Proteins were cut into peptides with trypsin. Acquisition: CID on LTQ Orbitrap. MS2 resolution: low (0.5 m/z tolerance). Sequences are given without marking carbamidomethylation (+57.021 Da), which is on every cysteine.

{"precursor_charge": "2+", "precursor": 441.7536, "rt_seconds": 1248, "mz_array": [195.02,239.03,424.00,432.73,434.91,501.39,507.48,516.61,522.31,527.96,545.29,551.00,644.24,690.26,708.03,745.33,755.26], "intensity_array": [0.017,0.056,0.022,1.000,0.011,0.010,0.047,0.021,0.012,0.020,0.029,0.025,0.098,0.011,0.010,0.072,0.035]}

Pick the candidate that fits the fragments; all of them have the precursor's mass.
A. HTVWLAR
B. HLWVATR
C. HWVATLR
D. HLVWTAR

A, namely HTVWLAR.

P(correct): 0.99
Matched peaks: 545.29 is y4 | 644.24 is y5 +V | 745.33 is y6 +T | 239.03 is b2 +HT | 690.26 is b6-H2O | 432.73 is precursor-H2O(2+)